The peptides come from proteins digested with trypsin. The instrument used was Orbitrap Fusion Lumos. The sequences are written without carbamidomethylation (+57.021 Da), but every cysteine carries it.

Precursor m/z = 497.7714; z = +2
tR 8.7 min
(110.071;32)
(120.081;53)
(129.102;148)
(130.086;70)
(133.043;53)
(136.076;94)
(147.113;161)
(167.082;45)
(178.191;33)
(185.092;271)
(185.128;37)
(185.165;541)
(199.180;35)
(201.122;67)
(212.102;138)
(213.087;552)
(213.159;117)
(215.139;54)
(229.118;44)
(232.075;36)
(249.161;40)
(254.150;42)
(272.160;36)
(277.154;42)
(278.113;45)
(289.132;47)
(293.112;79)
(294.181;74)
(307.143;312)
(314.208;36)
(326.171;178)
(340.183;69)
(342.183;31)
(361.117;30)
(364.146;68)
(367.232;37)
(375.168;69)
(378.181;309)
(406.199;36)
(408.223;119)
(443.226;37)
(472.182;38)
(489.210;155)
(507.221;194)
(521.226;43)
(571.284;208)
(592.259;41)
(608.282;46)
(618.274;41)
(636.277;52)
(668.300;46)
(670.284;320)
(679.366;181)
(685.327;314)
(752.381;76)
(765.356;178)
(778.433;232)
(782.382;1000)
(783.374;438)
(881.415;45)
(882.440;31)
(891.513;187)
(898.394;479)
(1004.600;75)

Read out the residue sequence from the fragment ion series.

The neutral mass calculated from the precursor m/z 497.7714 and charge 2+ is 993.528 Da.

Reading from the C-terminal end, the y series starts at water plus a proton (19.018):
y1 147.113: +128.095 = K
y2 294.181: +147.068 = F
y3 408.223: +114.042 = N
y4 571.284: +163.061 = Y
y5 685.327: +114.043 = N
y6 782.382: +97.055 = P
MH+ minus the last y ion: 212.15 = a gap that fits L/I + V (order open)

From these steps alone: (212.15 Da)PNYNFK.

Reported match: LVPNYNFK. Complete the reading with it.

Gap 212.15 -> LV (212.152)
The peptide's calculated mass is 993.528 Da.

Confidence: secure
Marked peaks: Imm-F = 120.081, y1-H2O+ = 129.102, y1-NH3+ = 130.086, Imm-Y = 136.076, y1+ = 147.113, a2+ = 185.165, b2+ = 213.159, y2-NH3+ = 277.154, y2+ = 294.181, int. PNY = 375.168, y3+ = 408.223, int. PNYN = 489.210, y4+ = 571.284, int. PNYNF = 636.277, y5-NH3+ = 668.300, y5+ = 685.327, y6-NH3+ = 765.356, y6+ = 782.382